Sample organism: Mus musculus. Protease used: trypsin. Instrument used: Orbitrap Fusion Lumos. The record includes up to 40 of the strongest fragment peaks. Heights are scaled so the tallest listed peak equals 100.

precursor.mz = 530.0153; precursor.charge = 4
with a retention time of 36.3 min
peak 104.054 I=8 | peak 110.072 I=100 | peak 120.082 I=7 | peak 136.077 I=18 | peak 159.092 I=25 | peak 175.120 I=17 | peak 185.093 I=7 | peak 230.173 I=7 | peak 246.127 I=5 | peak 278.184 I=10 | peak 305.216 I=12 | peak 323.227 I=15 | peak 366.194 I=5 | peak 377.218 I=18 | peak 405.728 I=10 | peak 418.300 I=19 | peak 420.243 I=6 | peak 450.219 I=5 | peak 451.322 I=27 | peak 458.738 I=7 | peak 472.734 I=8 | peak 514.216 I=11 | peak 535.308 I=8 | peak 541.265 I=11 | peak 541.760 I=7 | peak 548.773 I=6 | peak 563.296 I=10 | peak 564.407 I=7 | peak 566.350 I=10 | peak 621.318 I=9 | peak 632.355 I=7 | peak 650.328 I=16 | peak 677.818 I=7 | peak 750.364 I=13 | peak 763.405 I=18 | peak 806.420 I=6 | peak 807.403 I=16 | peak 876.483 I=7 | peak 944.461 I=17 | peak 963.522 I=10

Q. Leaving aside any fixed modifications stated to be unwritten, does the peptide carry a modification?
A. Yes, the peptide is modified: a TMTpro tag on the N-terminus and carbamidomethylation on C8.

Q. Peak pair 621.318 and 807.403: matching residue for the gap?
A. Measured gap 186.085 versus residue mass 186.079: a match to tryptophan (W).

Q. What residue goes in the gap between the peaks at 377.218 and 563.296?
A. The two peaks differ by 186.078; this matches tryptophan (W), residue mass 186.079.

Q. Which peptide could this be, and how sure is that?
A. [TMTpro]-DSNWHHIC[Carbamidomethyl]ISWTTR 99%

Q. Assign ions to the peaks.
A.
- 110.072: Imm-H
- 159.092: Imm-W
- 175.120: y1
- 305.216: cleaved tag
- 377.218: y3
- 420.243: b1
- 472.734: b5²⁺
- 541.265: b6²⁺
- 563.296: y4
- 621.318: b3
- 650.328: y5
- 677.818: b8²⁺
- 763.405: y6
- 807.403: b4
- 944.461: b5